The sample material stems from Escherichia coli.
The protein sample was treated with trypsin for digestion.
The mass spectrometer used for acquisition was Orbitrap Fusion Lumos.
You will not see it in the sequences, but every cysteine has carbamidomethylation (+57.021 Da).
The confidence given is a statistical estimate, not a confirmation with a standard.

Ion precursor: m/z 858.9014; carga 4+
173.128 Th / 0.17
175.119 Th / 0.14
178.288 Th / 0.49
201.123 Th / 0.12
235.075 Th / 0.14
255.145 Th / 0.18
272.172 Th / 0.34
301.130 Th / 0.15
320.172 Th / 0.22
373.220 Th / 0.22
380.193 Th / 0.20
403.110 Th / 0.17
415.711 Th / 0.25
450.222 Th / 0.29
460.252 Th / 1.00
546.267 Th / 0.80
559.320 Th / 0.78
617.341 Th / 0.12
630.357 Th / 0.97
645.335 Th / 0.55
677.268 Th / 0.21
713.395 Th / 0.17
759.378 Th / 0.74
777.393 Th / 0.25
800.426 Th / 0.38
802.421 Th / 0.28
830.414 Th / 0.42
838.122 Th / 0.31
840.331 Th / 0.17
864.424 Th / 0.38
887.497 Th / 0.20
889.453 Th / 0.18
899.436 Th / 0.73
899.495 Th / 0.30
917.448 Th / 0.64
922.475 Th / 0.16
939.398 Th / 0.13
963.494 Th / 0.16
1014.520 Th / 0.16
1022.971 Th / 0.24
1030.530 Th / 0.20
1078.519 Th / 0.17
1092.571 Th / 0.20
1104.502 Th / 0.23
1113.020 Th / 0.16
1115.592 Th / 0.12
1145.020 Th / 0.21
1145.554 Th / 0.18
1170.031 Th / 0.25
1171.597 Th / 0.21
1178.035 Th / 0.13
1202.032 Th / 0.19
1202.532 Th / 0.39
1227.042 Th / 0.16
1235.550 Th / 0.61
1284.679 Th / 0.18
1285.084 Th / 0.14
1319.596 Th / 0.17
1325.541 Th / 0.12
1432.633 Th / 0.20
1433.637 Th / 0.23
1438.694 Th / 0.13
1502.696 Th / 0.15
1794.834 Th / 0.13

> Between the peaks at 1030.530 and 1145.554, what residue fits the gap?
The step is 115.024; aspartate (D) has residue mass 115.027 and matches it.

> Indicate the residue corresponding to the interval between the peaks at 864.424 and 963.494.
The gap amounts to 99.070; the matching residue is valine (V) at residue mass 99.068.

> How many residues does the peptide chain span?
Peptide length = 30 residues.

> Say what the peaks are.
y1 +R at 175.12; y2 +P at 272.17; y3 +T at 373.22; y4 +S at 460.25; y5 +V at 559.32; y6 +A at 630.36; y7 +M[Oxidation] at 777.39; y8 +S at 864.42; y9 +V at 963.49; y10 +D at 1078.52; y13 +NYF at 1502.70; y21²⁺ at 1202.03; b2 +RY at 320.17; b4 +PE at 546.27; b5 +V at 645.34; b6 +N at 759.38; b6²⁺ at 380.19; b7 +A at 830.41; b7²⁺ at 415.71; b8 +S at 917.45; b9 +I at 1030.53; b10 +D at 1145.55; b13 +GDD at 1432.63; b18²⁺ at 1022.97; b19²⁺ +Y at 1104.50; b20²⁺ +F at 1178.04; b21²⁺ +D at 1235.55; b22²⁺ +V at 1285.08; y2-NH3 at 255.15; y7-CH4SO at 713.40; y8-CH4SO at 800.43; y9-CH4SO at 899.50; y10-CH4SO at 1014.52; y13-CH4SO at 1438.69; y21-CH4SO²⁺ at 1170.03; b8-H2O at 899.44; b8-H2O²⁺ at 450.22; b21-NH3²⁺ at 1227.04; b23-H2O²⁺ at 1319.60; a5 at 617.34; a7 at 802.42; a8 at 889.45; int. SI-CO at 173.13; int. SI at 201.12; int. SM[Oxidation] at 235.08; int. YH at 301.13; int. DGDD at 403.11; y21²⁺+i at 1202.53; b13+i at 1433.64

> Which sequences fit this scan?
  RYPEVNASIDGDDVVYHNYFDVSM[Oxidation]AVSTPR 99%

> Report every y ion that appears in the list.
y1, y2, y3, y4, y5, y6, y7, y8, y9, y10, y13 and y21.

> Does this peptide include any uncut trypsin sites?
Missed sites: 1, after R1.

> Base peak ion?
The peak at m/z 460.252 is y4: the last 4 residues (STPR), charge 1+.

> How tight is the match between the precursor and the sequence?
The calculated m/z is 858.9005, so the error is +1.1 ppm.